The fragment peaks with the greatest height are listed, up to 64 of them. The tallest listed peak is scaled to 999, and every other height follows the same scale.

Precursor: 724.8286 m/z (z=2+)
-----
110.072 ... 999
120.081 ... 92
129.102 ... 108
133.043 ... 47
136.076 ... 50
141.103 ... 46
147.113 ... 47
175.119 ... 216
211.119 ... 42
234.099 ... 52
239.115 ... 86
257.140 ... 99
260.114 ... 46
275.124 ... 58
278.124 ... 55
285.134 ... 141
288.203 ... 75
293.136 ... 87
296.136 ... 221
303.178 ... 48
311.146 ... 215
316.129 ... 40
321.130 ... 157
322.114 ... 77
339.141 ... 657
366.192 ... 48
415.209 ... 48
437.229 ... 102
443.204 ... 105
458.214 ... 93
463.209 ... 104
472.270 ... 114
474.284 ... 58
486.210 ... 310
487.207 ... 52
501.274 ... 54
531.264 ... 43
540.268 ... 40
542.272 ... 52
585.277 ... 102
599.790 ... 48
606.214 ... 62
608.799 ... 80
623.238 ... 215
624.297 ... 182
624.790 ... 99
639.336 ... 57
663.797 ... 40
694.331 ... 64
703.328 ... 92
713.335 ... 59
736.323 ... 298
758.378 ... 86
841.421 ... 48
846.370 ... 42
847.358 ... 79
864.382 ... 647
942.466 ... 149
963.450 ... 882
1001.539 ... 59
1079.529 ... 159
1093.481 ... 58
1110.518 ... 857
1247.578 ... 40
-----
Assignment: [Carbamyl]-GTHFVQLC[Carbamidomethyl]C[Carbamidomethyl]QR (99%)
Modified residues: carbamylation on the N-terminus, carbamidomethylation on C8 and carbamidomethylation on C9
Molecular formula: C59H93N21O18S2
Mass error: -1.5 ppm
Matched intensity: 71%
Bonds covered: 9 of 10
Protein: Methylcrotonoyl-CoA carboxylase beta chain, mitochondrial (MCCC2, Q9HCC0)
Species: Homo sapiens
Precursor neutral mass: 1447.643 Da
Peak identities:
-----
110.072 ... 999 H immonium
120.081 ... 92 F immonium
129.102 ... 108 ?
133.043 ... 47 C(cam) immonium
136.076 ... 50 ?
141.103 ... 46 ?
147.113 ... 47 ?
175.119 ... 216 y1
211.119 ... 42 TH-CO internal
234.099 ... 52 ?
239.115 ... 86 TH internal
257.140 ... 99 HF-CO internal
260.114 ... 46 ?
275.124 ... 58 ?
278.124 ... 55 ?
285.134 ... 141 HF internal
288.203 ... 75 ?
293.136 ... 87 ?
296.136 ... 221 ?
303.178 ... 48 y2
311.146 ... 215 a3
316.129 ... 40 ?
321.130 ... 157 b3-H2O
322.114 ... 77 ?
339.141 ... 657 b3
366.192 ... 48 ?
415.209 ... 48 ?
437.229 ... 102 ?
443.204 ... 105 ?
458.214 ... 93 a4
463.209 ... 104 y3
472.270 ... 114 ?
474.284 ... 58 ?
486.210 ... 310 b4
487.207 ... 52 ?
501.274 ... 54 ?
531.264 ... 43 ?
540.268 ... 40 ?
542.272 ... 52 ?
585.277 ... 102 b5
599.790 ... 48 ?
606.214 ... 62 y4-NH3
608.799 ... 80 ?
623.238 ... 215 y4
624.297 ... 182 y9(2+)
624.790 ... 99 ?
639.336 ... 57 ?
663.797 ... 40 ?
694.331 ... 64 ?
703.328 ... 92 ?
713.335 ... 59 b6
736.323 ... 298 y5
758.378 ... 86 ?
841.421 ... 48 ?
846.370 ... 42 ?
847.358 ... 79 y6-NH3
864.382 ... 647 y6
942.466 ... 149 ?
963.450 ... 882 y7
1001.539 ... 59 ?
1079.529 ... 159 ?
1093.481 ... 58 ?
1110.518 ... 857 y8
1247.578 ... 40 y9
-----

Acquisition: This sample is of Homo sapiens origin. Sample conditions: material: liver tissue; method: LC-MS/MS, Q Exactive HF. Digestion enzyme: trypsin. The spectra were recorded with HCD fragmentation.